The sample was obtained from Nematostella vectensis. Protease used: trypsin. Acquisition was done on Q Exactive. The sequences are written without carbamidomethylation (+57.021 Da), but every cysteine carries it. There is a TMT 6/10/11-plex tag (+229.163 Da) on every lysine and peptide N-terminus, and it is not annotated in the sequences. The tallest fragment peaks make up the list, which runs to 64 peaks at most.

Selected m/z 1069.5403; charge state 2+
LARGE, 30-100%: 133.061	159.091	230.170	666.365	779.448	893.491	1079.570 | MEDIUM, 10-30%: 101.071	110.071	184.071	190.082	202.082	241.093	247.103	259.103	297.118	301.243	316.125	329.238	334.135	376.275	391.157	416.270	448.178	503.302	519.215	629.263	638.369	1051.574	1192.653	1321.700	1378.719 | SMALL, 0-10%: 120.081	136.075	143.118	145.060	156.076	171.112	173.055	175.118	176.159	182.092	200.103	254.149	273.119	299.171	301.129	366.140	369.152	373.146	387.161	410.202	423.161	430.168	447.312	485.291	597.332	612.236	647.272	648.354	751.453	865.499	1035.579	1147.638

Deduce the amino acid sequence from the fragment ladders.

The precursor at m/z 1069.5403 with charge 2+ has a neutral mass of 2137.066 Da.

The y ladder begins at 19.018 (water plus a proton) and is read from the C-terminus:
y1 133.061: +114.043 = N
y2 190.082: +57.021 = G
y3 247.103: +57.021 = G
y4 334.135: +87.032 = S
y5 391.157: +57.022 = G
y6 448.178: +57.021 = G
y7 519.215: +71.037 = A
y8 647.272: +128.057 = Q
Difference between MH+ and the last y ion: 1490.80 = residues left unassigned

Stepping through the b ions from the N-terminus, beginning from a proton (1.007):
b1 329.238: +328.231 = V with the terminal +229.16
b2 416.270: +87.032 = S
b3 503.302: +87.032 = S
b4 666.365: +163.063 = Y
b5 779.448: +113.083 = L/I
b6 893.491: +114.043 = N
b7 1079.570: +186.079 = W
b8 1192.653: +113.083 = L/I
b9 1321.700: +129.047 = E
b10 1378.719: +57.019 = G

Joining the ladders at b 1378.719 and y 647.272: 113.09 = L/I

matched_peptide = VSSYINWIEGIQAGGSGGN; calculated_mass = 2137.064 Da. Caveat: nothing in these steps tells L from I.

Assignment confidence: almost certain, 99%
Interpreted peaks: immonium Q 101.071 | y1 133.061 | immonium Y 136.075 | internal GI-28 143.118 | internal GS 145.060 | immonium W 159.091 | internal GI 171.112 | y2-17 173.055 | internal GGS-18 184.071 | y2 190.082 | internal QA 200.103 | internal GGS 202.082 | whole tag 230.170 | y3 247.103 | internal GGSG 259.103 | internal AGGS 273.119 | internal GIQ 299.171 | internal NW 301.129 | a1 301.243 | y4-18 316.125 | b1 329.238 | y4 334.135 | y5-18 373.146 | y5 391.157 | b2 416.270 | y6-18 430.168 | y6 448.178 | b3-18 485.291 | b3 503.302 | y7 519.215 | y8-18 629.263 | a4 638.369 | y8 647.272 | b4-18 648.354 | b4 666.365 | a5 751.453 | b5 779.448 | a6 865.499 | b6 893.491 | a7 1051.574 | b7 1079.570 | b8 1192.653 | b9 1321.700 | b10 1378.719